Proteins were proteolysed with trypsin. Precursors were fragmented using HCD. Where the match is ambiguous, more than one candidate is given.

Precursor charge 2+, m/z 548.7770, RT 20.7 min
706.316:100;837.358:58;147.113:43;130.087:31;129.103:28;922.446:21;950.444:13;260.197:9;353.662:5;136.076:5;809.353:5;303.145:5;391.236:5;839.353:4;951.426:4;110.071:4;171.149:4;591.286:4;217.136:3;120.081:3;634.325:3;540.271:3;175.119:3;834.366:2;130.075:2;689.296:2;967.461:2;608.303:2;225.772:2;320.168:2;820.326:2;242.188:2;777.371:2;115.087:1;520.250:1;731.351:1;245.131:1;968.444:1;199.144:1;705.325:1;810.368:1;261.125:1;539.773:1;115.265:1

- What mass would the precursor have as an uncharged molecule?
  The calculation (m/z − 1.00728) × 2 returns 1095.539 Da.

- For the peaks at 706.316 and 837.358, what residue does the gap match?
  The peaks are 131.042 apart, matching methionine (M) with residue mass 131.040.

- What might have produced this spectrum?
  1. YREAADMIK: very high, 98%

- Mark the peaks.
  706.316 = b6 | 837.358 = b7 | 147.113 = y1 | 130.087 = y1-NH3 | 129.103 = y1-H2O | 922.446 = a8 | 950.444 = b8 | 260.197 = y2 | 353.662 = b6(2+) | 136.076 = imm. Y | 303.145 = b2-NH3 | 391.236 = y3 | 591.286 = b5 | 217.136 = int. MI-CO | 540.271 = precursor-NH3(2+) | 689.296 = b6-NH3 | 320.168 = b2 | 820.326 = b7-NH3 | 242.188 = y2-H2O | 777.371 = y7 | 520.250 = b4 | 245.131 = int. MI | 539.773 = precursor-H2O(2+)